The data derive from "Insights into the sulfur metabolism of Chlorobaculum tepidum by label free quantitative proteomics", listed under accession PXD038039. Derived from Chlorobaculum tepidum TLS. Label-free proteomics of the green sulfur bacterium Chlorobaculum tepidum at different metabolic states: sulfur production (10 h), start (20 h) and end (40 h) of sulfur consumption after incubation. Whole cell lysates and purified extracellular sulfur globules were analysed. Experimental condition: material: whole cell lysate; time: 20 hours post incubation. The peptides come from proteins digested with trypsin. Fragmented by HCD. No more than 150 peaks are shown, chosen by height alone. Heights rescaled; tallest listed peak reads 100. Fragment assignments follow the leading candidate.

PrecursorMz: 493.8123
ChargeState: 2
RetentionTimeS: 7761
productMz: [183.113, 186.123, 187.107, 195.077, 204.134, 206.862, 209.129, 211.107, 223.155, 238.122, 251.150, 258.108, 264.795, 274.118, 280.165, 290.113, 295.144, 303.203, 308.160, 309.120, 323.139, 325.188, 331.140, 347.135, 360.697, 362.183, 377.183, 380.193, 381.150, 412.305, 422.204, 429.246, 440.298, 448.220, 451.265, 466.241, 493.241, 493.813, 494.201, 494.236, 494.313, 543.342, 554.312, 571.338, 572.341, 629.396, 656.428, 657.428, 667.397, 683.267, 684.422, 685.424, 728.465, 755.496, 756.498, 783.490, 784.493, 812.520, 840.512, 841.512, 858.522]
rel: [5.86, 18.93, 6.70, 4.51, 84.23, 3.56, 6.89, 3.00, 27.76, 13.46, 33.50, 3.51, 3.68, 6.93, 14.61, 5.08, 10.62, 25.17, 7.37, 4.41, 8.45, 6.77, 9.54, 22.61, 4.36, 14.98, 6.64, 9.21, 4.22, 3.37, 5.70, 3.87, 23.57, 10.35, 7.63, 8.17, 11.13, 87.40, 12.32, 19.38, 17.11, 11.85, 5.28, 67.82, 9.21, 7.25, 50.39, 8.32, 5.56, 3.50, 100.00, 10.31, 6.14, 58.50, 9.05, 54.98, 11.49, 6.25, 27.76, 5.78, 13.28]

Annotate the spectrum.
y2 +GK = 204.134; y3 +V = 303.203; b4 = 440.298; b5 +M = 571.338; b6 +L = 684.422; b7 +V = 783.490; b8 +G = 840.512; y2-H2O = 186.123; y2-NH3 = 187.107; b5-NH3 = 554.312; b6-NH3 = 667.397; a4 = 412.305; a5 = 543.342; a6 = 656.428; a7 = 755.496; a8 = 812.520; prec(2+) = 493.813; prec(2+) iso1 = 494.313; b5 iso1 = 572.341; a6 iso1 = 657.428; b6 iso1 = 685.424; a7 iso1 = 756.498; b7 iso1 = 784.493; b8 iso1 = 841.512

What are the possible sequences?
RGLLMLVGK 99%

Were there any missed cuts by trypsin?
Cleavage was missed after R1, for a total of 1.

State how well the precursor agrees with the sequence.
Since the calculated m/z is 493.8126, the error works out to -0.6 ppm.

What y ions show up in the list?
y2 and y3.

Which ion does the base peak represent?
It is b6 at m/z 684.422: the first 6 residues (RGLLML), charge 1+.